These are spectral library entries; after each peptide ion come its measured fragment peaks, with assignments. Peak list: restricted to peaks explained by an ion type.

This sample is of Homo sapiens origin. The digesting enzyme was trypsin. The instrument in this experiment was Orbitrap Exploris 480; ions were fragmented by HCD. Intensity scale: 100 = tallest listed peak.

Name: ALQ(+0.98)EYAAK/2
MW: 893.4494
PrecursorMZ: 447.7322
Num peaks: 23
129.102 12 y1-H2O+
130.086 6 y1-NH3+
136.076 11 immonium Y
147.113 13 y1+
157.133 100 a2+
185.128 30 b2+
200.139 4 y2-H2O+
201.123 2 y2-NH3+
215.139 6 int. LQ(+0.98)-CO
218.150 14 y2+
243.134 5 int. LQ(+0.98)
259.092 6 int. Q(+0.98)E
289.187 10 y3+
404.145 7 int. Q(+0.98)EY-H2O
412.214 3 y7++
422.156 4 int. Q(+0.98)EY
452.250 16 y4+
493.194 4 int. Q(+0.98)EYA
563.282 4 y5-H2O+
581.293 22 y5+
692.324 12 y6-H2O+
710.335 86 y6+
823.421 5 y7+
P(correct): 0.99

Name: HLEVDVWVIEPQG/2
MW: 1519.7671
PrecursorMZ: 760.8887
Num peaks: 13
159.092 15 immonium W
186.088 7 y2-H2O+
187.072 13 y2-NH3+
204.098 16 y2+
284.124 13 y3-NH3+
301.151 100 y3+
430.194 8 y4+
479.262 7 b4+
594.289 7 b5+
693.358 13 b6+
879.436 25 b7+
978.505 25 b8+
1091.589 16 b9+
P(correct): 0.99

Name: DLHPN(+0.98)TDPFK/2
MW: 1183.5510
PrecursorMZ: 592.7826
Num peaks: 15
120.081 100 immonium F
129.102 30 y1-H2O+
130.086 17 y1-NH3+
147.113 35 y1+
201.123 28 a2+
229.118 8 b2+
294.181 8 y2+
348.167 16 b3-H2O+
366.177 61 b3+
391.234 74 y3+
429.161 14 int. PN(+0.98)TD
478.727 21 y8++
607.309 10 y5+
794.330 23 b7+
819.388 77 y7+
P(correct): 0.98

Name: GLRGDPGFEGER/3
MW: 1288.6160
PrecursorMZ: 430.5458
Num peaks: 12
120.081 100 immonium F
175.119 40 y1+
319.151 9 y5++
327.172 26 b7++
361.183 62 y3+
472.215 15 y4-H2O+
490.226 79 y4+
499.262 42 b5+
637.294 30 y5+
653.337 90 b7+
694.315 14 y6+
800.405 15 b8+
P(correct): 0.99